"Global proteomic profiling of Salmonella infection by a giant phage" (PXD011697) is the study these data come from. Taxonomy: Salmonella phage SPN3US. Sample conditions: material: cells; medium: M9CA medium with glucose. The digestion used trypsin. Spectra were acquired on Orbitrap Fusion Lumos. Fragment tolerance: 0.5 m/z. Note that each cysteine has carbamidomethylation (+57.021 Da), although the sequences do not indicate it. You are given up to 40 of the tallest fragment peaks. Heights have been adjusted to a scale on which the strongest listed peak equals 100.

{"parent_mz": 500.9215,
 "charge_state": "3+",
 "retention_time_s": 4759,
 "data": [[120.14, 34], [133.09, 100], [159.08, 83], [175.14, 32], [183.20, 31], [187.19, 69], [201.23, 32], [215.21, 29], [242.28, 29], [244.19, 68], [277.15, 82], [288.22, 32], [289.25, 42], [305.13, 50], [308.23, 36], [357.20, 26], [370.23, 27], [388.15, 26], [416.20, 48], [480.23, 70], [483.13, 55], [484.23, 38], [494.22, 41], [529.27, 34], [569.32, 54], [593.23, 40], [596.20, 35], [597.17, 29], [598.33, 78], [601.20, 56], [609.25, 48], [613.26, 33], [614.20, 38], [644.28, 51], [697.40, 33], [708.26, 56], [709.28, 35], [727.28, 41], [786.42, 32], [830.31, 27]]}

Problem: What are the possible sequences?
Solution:
  ADIPPLWDLSM[+15.9949]AR (99%)

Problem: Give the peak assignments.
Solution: 159.08 = imm W, 175.14 = y1, 388.15 = b7-H2O^2, 480.23 = y4, 494.22 = b5, 593.23 = y5, 601.20 = y10^2, 708.26 = y6

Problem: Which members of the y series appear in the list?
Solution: y1, y4, y5, y6 and y10.

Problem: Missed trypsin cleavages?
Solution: No missed cleavages.

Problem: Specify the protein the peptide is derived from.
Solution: Uncharacterized protein (SPN3US_0114, G5DEK7), residues 91 to 103.

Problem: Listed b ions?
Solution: b5.